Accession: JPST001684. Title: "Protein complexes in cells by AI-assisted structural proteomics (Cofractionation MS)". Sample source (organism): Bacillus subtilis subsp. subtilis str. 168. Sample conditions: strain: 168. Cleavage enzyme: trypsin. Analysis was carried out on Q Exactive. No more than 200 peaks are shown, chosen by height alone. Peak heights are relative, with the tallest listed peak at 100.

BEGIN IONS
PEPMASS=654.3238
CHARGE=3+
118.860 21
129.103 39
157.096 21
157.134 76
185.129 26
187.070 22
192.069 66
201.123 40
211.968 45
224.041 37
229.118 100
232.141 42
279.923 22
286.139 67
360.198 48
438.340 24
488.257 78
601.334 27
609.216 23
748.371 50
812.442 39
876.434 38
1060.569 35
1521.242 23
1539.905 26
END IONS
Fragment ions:
232.141 → y2
360.198 → y3
488.257 → y4
601.334 → y5
748.371 → y6
876.434 → y7
229.118 → b2
286.139 → b3
201.123 → a2
129.103 → int. GV-CO
157.096 → int. GV
157.134 → int. AL-CO
185.129 → int. AL
187.070 → int. EG
Candidate sequences:
1) VEGVEGMAQALQM(ox)IQQGR (0.99)
PTMs: oxidation on M13
Calculated monoisotopic mass: 1959.9506 Da
Precursor mass error: -0.5 ppm
Share of listed intensity explained: 65%
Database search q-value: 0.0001
Taxon: Bacillus subtilis